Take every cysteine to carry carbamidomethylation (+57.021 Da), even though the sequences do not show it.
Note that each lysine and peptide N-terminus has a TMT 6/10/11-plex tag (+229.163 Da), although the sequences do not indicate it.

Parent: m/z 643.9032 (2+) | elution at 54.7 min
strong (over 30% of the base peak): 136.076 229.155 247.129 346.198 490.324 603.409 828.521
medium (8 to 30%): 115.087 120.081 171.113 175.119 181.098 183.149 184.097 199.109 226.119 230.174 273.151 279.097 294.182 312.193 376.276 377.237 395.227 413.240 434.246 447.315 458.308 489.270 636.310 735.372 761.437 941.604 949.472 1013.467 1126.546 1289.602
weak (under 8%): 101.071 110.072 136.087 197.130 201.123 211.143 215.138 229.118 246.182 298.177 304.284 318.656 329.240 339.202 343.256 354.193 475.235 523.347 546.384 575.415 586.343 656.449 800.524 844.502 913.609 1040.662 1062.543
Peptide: LFGHLNK (prob. 80%)
Precursor neutral mass: 1285.792 Da
Fragment assignments: imm(H) (110.072); imm(F) (120.081); b1 (343.256); y1 (376.276); b2 (490.324); y3 (603.409)

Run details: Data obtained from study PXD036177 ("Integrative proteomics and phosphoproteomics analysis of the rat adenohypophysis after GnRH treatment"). Sample source (organism): Rattus norvegicus. The sample was digested using trypsin. Instrument used: Q Exactive HF. Fragmentation used: HCD.